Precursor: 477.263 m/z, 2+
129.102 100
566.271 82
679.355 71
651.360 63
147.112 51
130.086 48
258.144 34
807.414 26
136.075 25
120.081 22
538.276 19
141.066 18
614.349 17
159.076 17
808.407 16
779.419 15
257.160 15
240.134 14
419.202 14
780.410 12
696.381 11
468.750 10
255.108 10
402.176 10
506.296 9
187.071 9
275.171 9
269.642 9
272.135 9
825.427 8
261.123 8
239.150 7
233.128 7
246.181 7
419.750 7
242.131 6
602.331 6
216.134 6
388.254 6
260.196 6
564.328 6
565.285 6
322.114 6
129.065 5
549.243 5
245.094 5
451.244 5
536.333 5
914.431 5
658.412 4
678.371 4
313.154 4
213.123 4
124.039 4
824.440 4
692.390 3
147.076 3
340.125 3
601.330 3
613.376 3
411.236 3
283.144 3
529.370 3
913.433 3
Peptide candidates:
#1 DRFFIQK (99%)
Calculated monoisotopic mass: 952.5131 Da | Intensity explained: 68% | Species: Marchantia polymorpha | Neutral mass: 952.511 Da | Order not fixed by the main ion series: none
Peaks accounted for: 120.08 [immonium F] | 129.10 [y1-H2O+] | 130.09 [y1-NH3+] | 147.11 [y1+] | 255.11 [b2-NH3+] | 257.16 [y2-H2O+] | 258.14 [y2-NH3+] | 272.14 [b2+] | 275.17 [y2+] | 388.25 [y3+] | 402.18 [b3-NH3+] | 411.24 [y6-NH3++] | 419.20 [b3+] | 419.75 [y6++] | 451.24 [int. RFF] | 468.75 [p-NH3++] | 538.28 [a4+] | 549.24 [b4-NH3+] | 564.33 [int. RFFI] | 566.27 [b4+] | 651.36 [a5+] | 679.36 [b5+] | 779.42 [a6+] | 807.41 [b6+]

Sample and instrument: The specimen is from Marchantia polymorpha. Proteins were proteolysed with trypsin. Note that the data were acquired on Orbitrap Exploris 480 with HCD fragmentation.